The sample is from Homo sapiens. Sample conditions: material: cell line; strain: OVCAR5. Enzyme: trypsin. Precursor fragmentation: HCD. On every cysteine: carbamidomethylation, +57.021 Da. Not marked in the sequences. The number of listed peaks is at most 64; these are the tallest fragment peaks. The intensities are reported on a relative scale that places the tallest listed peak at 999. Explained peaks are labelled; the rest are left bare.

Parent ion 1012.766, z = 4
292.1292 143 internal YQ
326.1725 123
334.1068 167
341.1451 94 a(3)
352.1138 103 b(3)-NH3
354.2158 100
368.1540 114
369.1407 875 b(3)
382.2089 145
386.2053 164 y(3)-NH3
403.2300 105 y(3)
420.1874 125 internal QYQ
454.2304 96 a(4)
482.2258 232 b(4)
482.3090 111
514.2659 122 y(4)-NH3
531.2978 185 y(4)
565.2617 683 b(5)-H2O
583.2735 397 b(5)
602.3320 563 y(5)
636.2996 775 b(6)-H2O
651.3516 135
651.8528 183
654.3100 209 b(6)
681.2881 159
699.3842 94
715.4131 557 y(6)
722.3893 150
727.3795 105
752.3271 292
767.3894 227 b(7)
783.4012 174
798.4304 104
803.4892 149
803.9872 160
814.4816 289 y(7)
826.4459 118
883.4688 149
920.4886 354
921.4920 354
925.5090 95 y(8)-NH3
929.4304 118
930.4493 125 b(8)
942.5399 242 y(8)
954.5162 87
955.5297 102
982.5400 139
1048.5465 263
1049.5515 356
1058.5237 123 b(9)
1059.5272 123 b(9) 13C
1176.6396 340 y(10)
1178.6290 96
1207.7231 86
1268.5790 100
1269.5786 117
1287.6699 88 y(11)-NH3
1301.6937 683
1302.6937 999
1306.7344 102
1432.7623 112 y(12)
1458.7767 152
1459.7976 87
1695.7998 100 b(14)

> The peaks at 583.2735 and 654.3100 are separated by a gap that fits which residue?
Gap: 71.0365 | Match: alanine (A) | Residue mass: 71.0371

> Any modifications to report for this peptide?
Affirmative: cyclisation to pyroglutamate on the N-terminus.

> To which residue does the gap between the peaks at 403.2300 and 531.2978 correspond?
A difference of 128.0678 is observed; it matches glutamine (Q), residue mass 128.0586.

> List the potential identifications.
{"[Gln->pyro-Glu]-QQELTALYQMQHLQYQQFLIQQQYAQVLAQQQK": "99%"}

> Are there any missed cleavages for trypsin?
Zero.

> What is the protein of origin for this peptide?
GRB10-interacting GYF protein 2 (GIGYF2, Q6Y7W6), residues 613 to 645.

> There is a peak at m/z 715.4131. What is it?
m/z: 715.4131 | Ion: y(6) | Description: the last 6 residues (LAQQQK), charge 1+

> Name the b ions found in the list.
b3, b4, b5, b6, b7, b8, b9 and b14.